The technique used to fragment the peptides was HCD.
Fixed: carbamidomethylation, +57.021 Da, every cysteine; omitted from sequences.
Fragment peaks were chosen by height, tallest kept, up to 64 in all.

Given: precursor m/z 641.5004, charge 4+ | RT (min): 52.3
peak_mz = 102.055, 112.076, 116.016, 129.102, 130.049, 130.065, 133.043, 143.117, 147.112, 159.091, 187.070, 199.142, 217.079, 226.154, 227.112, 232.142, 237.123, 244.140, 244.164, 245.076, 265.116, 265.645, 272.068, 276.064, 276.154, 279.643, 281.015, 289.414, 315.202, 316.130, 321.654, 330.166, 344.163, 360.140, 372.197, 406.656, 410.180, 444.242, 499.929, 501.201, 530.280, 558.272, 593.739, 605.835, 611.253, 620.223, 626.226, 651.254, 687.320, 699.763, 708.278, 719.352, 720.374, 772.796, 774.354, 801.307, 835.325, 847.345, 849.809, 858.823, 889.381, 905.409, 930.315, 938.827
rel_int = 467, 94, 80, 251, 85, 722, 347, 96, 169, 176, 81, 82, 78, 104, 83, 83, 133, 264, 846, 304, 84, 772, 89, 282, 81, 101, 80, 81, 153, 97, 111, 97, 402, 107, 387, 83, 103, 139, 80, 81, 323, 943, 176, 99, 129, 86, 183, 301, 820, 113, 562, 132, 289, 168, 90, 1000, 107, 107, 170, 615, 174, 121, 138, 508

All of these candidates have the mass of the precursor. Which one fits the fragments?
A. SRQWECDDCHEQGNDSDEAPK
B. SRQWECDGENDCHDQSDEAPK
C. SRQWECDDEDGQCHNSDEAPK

It is B, SRQWECDGENDCHDQSDEAPK.

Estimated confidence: very strong, 99%
Annotated peaks:
ion	m/z
imm(E)	102.055
y1-H2O	129.102
imm(C(cam))	133.043
y1	147.112
imm(W)	159.091
GE internal	187.070
DE-CO internal	217.079
y2-H2O	226.154
b2-NH3	227.112
b2	244.140
y2	244.164
DE internal	245.076
CD internal	276.064
b4^2+	279.643
y3	315.202
WE internal	316.130
b5^2+	344.163
b3	372.197
y4	444.242
b8-H2O^2+	501.201
a4	530.280
b4	558.272
y10^2+	593.739
y16^3+	626.226
y11^2+	651.254
b5	687.320
y12-NH3^2+	699.763
y12^2+	708.278
y13^2+	772.796
y7	774.354
y14^2+	801.307
b6	847.345
y15-H2O^2+	849.809
y15^2+	858.823
y8	889.381
y16-NH3^2+	930.315
y16^2+	938.827